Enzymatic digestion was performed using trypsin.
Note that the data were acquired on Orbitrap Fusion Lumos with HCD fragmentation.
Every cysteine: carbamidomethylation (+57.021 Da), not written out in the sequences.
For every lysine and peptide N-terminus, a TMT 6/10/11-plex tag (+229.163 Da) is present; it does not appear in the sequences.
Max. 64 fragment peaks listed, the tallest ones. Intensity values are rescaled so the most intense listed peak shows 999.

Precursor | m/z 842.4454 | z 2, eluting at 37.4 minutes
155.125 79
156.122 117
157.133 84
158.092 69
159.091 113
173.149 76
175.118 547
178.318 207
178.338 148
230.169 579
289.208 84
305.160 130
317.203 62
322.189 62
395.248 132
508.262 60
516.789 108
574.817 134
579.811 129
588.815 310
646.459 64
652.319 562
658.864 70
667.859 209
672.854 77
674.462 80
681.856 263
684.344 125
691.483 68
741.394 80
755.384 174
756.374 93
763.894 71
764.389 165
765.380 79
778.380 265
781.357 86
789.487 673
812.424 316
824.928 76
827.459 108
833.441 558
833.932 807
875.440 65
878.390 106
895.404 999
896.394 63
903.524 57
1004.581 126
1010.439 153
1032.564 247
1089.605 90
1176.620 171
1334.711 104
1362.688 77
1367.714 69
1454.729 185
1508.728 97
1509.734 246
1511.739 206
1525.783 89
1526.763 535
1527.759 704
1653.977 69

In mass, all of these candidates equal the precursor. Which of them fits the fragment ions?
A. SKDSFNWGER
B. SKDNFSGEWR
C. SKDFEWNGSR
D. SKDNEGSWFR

D, i.e. SKDNEGSWFR. b and y ions that find a matching peak: 9 for A, 11 for B, 9 for C and 21 for D.

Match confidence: 99%
Annotated peaks: 158.092 is y1-NH3, 159.091 is immonium W, 175.118 is y1, 230.169 is whole tag, 289.208 is a1, 305.160 is y2-NH3, 317.203 is b1, 322.189 is y2, 508.262 is y3, 516.789 is b5++, 579.811 is b7-H2O++, 588.815 is b7++, 646.459 is a2, 652.319 is y5, 672.854 is b8-H2O++, 674.462 is b2, 681.856 is b8++, 684.344 is y9++, 755.384 is b9++, 781.357 is y6, 789.487 is b3, 833.441 is precursor-H2O++, 833.932 is precursor-NH3++, 878.390 is y7-NH3, 895.404 is y7, 903.524 is b4, 1004.581 is a5, 1010.439 is y8, 1032.564 is b5, 1089.605 is b6, 1176.620 is b7, 1334.711 is a8, 1362.688 is b8, 1367.714 is y9